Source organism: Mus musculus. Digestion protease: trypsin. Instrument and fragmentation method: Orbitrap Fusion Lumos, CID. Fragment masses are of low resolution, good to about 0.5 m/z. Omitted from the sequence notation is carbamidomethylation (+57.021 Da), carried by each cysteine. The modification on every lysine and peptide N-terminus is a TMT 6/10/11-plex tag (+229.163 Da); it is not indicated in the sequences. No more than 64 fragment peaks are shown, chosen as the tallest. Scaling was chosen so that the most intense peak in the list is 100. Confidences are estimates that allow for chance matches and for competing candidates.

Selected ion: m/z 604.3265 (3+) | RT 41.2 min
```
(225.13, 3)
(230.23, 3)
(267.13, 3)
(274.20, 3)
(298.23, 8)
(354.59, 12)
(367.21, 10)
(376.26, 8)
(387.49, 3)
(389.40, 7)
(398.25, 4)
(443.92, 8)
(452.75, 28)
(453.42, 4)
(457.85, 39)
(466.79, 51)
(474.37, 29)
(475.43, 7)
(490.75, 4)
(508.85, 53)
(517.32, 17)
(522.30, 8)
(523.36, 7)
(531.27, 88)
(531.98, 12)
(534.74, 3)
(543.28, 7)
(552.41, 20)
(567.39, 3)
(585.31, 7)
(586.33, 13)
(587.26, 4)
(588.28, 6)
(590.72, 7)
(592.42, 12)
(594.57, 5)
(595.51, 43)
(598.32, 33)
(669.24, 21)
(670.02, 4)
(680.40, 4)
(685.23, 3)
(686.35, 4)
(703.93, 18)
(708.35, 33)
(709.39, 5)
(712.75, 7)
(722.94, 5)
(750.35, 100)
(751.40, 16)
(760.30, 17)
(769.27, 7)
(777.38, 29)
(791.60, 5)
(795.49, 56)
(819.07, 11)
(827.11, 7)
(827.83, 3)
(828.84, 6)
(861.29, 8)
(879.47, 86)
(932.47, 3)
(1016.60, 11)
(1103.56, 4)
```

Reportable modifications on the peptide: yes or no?
Nope.

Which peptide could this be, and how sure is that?
HVELSHEFESLVR
Match probability: 99%

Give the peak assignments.
274.20 y2
298.23 b3(2+)
354.59 b7(3+) or b4(2+)
367.21 b1
387.49 y3
457.85 b6-18(2+)
466.79 b6(2+)
474.37 y4
475.43 y4+i
508.85 y8(2+)
522.30 b7-18(2+)
531.27 b7(2+)
552.41 y9(2+)
567.39 a3
585.31 y5-18
586.33 y5-17
587.26 y5-17+i
595.51 b3
598.32 p-18(3+)
669.24 b9(2+)
703.93 b10-18(2+)
708.35 b4
709.39 b4+i
722.94 y12(2+)
750.35 y6
751.40 y6+i
760.30 b11-18(2+)
777.38 b5-18
795.49 b5
819.07 b12(2+)
879.47 y7
932.47 b6
1016.60 y8
1103.56 y9

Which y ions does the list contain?
y2, y3, y4, y6, y7, y8, y9 and y12.

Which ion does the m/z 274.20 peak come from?
m/z 274.20: y2, the last 2 residues (VR), charge 1+.

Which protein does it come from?
Aromatic-L-amino-acid decarboxylase (Ddc, O88533), residues 381 to 393.